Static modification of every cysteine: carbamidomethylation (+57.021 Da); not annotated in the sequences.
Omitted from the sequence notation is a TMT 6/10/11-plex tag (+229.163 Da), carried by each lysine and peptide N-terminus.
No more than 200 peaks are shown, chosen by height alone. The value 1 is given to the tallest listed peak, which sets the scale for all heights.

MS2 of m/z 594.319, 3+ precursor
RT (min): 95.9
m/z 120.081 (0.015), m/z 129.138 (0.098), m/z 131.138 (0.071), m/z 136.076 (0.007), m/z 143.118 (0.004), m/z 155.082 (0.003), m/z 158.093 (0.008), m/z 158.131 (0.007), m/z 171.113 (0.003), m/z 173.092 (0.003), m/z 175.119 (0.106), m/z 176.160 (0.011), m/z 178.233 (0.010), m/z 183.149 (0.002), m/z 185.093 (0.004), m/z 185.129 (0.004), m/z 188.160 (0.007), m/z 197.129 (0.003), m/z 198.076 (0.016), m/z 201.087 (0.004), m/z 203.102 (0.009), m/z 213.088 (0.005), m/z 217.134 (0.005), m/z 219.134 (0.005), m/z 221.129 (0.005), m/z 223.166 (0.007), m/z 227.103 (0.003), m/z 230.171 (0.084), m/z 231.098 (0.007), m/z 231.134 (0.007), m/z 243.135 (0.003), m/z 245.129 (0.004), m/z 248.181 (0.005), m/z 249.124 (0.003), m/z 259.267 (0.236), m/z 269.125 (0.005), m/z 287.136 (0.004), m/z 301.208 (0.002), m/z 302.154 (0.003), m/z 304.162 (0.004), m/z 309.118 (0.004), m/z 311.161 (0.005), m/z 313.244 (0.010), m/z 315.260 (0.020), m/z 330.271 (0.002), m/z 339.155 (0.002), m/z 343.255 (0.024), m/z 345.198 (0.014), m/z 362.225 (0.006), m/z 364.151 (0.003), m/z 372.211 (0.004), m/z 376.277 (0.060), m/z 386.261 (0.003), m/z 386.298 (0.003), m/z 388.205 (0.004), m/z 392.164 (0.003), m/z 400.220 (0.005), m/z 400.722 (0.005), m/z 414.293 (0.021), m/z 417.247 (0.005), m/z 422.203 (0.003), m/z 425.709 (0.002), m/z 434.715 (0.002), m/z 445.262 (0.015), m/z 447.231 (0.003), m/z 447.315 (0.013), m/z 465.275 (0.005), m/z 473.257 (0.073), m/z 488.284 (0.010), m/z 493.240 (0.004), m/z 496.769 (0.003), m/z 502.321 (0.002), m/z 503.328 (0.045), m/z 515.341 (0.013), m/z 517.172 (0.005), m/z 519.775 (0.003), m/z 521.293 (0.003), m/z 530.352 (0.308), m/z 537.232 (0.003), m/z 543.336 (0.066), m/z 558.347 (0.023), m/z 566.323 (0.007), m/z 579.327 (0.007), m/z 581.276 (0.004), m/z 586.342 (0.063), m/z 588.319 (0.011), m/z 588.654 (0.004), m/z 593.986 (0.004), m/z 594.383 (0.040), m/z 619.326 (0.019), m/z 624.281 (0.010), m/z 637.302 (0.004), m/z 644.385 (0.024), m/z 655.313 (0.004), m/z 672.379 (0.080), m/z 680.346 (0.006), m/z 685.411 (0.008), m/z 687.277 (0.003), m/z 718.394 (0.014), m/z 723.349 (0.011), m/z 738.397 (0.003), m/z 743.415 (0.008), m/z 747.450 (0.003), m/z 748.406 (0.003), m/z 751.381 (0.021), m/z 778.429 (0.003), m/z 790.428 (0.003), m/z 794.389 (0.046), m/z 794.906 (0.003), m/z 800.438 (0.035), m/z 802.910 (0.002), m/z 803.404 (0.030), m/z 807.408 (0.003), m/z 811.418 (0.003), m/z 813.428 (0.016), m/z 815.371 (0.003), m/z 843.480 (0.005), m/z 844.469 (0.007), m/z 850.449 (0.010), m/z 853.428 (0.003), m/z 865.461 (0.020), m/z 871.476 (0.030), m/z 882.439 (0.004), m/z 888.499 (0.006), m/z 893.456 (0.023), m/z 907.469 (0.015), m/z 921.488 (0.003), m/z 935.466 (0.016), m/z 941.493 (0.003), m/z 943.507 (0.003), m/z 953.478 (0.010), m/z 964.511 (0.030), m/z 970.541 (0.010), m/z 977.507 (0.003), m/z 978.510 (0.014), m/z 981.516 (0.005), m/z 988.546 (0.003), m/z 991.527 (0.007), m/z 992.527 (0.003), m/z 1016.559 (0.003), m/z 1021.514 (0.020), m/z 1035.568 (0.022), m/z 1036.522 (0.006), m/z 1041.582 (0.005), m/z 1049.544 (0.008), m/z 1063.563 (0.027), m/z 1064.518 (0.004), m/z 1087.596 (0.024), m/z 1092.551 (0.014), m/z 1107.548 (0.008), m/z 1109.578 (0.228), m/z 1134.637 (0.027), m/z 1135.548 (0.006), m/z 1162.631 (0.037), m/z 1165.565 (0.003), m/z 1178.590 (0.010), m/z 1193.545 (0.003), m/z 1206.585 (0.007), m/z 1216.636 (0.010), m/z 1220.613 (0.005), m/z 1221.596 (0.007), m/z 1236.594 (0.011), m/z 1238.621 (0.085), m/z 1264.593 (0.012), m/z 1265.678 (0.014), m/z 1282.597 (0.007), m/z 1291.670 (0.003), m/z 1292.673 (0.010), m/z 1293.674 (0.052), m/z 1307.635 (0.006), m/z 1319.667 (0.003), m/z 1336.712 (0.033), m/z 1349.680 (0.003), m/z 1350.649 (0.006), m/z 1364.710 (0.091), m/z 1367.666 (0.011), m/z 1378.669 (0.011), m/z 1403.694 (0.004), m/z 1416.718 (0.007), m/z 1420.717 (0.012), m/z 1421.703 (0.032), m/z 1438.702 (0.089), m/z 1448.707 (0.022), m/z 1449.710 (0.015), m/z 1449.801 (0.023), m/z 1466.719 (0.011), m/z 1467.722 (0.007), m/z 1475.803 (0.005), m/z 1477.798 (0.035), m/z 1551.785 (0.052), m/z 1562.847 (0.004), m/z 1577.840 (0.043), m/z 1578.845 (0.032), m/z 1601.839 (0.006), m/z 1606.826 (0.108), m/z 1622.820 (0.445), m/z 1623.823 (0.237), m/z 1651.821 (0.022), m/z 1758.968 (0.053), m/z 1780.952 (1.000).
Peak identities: none
Ranking: unknown
Neutral mass: 1779.935 Da

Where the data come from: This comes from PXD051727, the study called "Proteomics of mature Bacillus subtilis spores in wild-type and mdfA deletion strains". The sample was prepared from Bacillus subtilis PY79. Sample details: strain: PY79; material: mature spores; extract: high pH reversed-phase peptide fraction; fraction: 3. Digestion: trypsin. Instrument: Orbitrap Fusion.